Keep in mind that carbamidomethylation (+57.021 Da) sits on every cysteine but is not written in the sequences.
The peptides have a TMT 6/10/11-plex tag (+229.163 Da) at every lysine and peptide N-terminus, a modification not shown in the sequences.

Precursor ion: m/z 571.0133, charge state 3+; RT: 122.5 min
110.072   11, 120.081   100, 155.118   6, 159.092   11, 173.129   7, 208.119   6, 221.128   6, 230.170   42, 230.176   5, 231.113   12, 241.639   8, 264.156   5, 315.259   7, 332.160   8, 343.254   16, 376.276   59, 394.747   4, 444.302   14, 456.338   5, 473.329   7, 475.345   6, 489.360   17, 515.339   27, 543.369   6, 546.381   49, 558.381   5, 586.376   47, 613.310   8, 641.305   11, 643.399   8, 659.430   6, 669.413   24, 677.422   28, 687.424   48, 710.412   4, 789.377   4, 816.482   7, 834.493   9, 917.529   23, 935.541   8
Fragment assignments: Imm-F at 120.081, y1 at 376.276, y3 at 546.381, b5 at 687.424, b4 at 586.376, cleaved tag at 230.170, y4 at 677.422, b3 at 515.339, b5-H2O at 669.413, b7-H2O at 917.529, y2 at 489.360, b1 at 343.254, b2 at 444.302, b6 at 834.493, b7 at 935.541, a1 at 315.259, b6-H2O at 816.482, a5 at 659.430, a4 at 558.381
Leading candidate: LTAATFTVMGLK (secure, 99%)
Modified residues: only the fixed ones; Theoretical neutral mass: 1710.0156 Da; Precursor mass error: +1.5 ppm; Bonds covered: 11 of 11; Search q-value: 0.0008; From protein: Peroxisomal membrane protein PMP34 (SLC25A17, O43808); Residues: 291-302; Protein's organism: Homo sapiens

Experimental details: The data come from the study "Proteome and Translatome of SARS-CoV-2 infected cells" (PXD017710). The sample derives from Homo sapiens. Human cells were infected with SARS-CoV-2 and their proteome and translatome were profiled at 2, 6, 10 and 24 hours after infection. Samples were multiplexed with TMT labelling, with a bridge channel of control sample, and the pooled multiplex was fractionated by high-pH reversed-phase chromatography. The peptides come from proteins digested with trypsin. Instrument and fragmentation method: Q Exactive HF, HCD.